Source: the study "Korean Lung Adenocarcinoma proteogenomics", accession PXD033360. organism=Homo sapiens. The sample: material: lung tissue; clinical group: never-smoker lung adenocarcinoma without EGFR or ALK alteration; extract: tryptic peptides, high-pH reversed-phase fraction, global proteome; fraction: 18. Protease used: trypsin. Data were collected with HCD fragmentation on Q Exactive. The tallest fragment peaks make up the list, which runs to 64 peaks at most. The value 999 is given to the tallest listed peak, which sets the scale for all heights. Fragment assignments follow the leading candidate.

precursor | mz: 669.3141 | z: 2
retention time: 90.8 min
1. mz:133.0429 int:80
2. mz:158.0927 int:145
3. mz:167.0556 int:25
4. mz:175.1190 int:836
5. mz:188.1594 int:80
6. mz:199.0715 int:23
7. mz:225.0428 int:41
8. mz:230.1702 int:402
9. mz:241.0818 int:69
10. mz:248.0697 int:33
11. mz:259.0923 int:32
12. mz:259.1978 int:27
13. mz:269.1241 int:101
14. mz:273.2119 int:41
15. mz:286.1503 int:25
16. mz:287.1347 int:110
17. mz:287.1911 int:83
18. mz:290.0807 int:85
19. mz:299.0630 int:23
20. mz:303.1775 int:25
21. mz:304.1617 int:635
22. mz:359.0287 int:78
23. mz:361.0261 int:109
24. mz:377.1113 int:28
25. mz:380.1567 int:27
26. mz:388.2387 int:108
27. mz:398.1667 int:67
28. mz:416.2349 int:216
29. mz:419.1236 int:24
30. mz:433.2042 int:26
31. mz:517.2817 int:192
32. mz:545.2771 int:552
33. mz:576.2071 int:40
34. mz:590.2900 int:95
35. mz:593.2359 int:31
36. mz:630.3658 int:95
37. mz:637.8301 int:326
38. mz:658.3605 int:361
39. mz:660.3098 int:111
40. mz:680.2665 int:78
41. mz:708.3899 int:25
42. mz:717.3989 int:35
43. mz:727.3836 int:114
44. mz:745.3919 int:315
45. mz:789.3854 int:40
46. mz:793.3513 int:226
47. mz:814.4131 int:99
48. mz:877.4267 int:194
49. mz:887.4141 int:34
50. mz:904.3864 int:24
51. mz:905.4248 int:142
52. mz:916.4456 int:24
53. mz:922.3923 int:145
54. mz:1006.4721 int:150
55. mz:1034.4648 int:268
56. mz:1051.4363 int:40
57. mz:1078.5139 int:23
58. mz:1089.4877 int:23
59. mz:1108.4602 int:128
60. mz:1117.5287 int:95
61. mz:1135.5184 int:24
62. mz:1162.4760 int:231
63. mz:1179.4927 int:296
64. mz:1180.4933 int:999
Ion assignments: 133.0429: imm C(cam); 158.0927: y1-NH3; 175.1190: y1; 230.1702: whole tag; 241.0818: int. EE-H2O; 248.0697: int. SC(+57.02); 259.0923: int. EE; 259.1978: a1; 286.1503: y2-H2O; 287.1347: y2-NH3; 287.1911: b1; 290.0807: int. C(+57.02)E; 304.1617: y2; 377.1113: int. SC(+57.02)E; 388.2387: a2; 416.2349: b2; 419.1236: int. C(+57.02)EE; 433.2042: y3; 517.2817: a3; 545.2771: b3; 576.2071: y4-NH3; 593.2359: y4; 630.3658: a4; 658.3605: b4; 660.3098: prec-H2O++; 680.2665: y5; 717.3989: a5; 727.3836: b5-H2O; 745.3919: b5; 793.3513: y6; 877.4267: a6; 887.4141: b6-H2O; 904.3864: y7-H2O; 905.4248: b6; 922.3923: y7; 1006.4721: a7; 1034.4648: b7; 1051.4363: y8
Top hit: (+229.16)-GEELSC(+57.02)EER
Confidence: 0.99
Lower-ranked matches: none close
Modified residues: a TMT 6/10/11-plex tag on the N-terminus and carbamidomethylation on C6 | Molecular formula: C50[13C]4H89N14[15N]O22S | Theoretical neutral mass: 1336.6132 Da | Bonds covered: 8 of 8 | Source protein: 14-3-3 protein sigma (SFN, P31947) | Protein positions: 33-41 | Neutral mass: 1336.614 Da | Residues whose order the peaks leave open: none